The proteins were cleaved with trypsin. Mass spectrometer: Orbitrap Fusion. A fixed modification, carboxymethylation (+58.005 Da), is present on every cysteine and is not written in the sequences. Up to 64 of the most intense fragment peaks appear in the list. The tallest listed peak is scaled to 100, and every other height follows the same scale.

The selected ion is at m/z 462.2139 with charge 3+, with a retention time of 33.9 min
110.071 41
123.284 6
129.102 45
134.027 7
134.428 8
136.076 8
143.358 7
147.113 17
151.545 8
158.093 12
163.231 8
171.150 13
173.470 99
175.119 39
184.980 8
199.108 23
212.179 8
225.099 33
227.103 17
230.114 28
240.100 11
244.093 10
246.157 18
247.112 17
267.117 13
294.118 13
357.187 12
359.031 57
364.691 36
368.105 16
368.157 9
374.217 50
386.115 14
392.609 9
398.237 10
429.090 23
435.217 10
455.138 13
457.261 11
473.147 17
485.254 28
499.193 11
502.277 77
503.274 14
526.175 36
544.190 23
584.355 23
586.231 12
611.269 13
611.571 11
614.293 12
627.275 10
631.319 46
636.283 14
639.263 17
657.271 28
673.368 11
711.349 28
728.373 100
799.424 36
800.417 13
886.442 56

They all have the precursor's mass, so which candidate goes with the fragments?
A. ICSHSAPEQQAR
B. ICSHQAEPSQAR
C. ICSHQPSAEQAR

Select A (ICSHSAPEQQAR). The number of matched b and y ions is 11 for A, 6 for B and 6 for C.

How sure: 99%
Assignments:
110.07 → Imm-H
158.09 → y1-17
175.12 → y1
199.11 → PE-28 internal
225.10 → SH internal
227.10 → PE internal
246.16 → y2
247.11 → a2
357.19 → y3-17
364.69 → y6^2
368.11 → CSH-18 internal
374.22 → y3
386.12 → CSH internal
435.22 → y8-17^2
473.15 → CSHS internal
485.25 → y4-17
502.28 → y4
586.23 → b5
614.29 → y5-17
627.28 → y11-18^2
631.32 → y5
636.28 → y11^2
639.26 → b6-18
657.27 → b6
711.35 → y6-17
728.37 → y6
886.44 → y8